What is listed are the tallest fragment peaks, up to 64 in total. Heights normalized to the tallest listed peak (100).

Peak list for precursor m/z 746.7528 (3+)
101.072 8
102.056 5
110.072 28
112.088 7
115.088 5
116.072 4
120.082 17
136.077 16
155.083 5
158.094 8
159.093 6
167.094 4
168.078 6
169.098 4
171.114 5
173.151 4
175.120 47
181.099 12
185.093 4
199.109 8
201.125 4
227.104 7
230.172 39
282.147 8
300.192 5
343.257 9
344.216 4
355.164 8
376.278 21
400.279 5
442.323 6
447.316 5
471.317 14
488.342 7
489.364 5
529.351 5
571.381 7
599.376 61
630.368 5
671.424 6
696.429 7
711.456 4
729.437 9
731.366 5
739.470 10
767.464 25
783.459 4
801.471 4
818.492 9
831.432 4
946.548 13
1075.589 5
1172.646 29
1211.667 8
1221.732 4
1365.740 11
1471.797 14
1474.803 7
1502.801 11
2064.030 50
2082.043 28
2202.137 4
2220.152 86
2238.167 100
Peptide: (tmt)-IGAQPAPTTPEQFAALIQR
How sure: confident, 99%
Theoretical neutral mass: 2237.2371 Da
Error: -0.2 ppm
Intensity explained: 41%
From protein: Probable extra-cytoplasmic solute receptor (H16_A2772, Q0K820)
Location: 296-314
Organism: Cupriavidus necator
Precursor neutral mass: 2237.237 Da
Marked peaks: Q immonium (101.072); E immonium (102.056); R-NH3 immonium (112.088); F immonium (120.082); y1-NH3 (158.094); y1 (175.120); intact tag (230.172); b1 (343.257); int(PEQ) (355.164); b2 (400.279); b3 (471.317); y4 (529.351); a4 (571.381); b4 (599.376); y6 (671.424); b5 (696.429); a6 (739.470); b6 (767.464); y7-NH3 (801.471); y7 (818.492); y8 (946.548); y9 (1075.589); y10 (1172.646); y13 (1471.797)

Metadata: The sample was sourced from Cupriavidus necator H16. The sample: strain: H16; material: cells. Protease used: trypsin. The instrument was Q Exactive. The software merged each recognised isotope cluster into one peak at charge 1.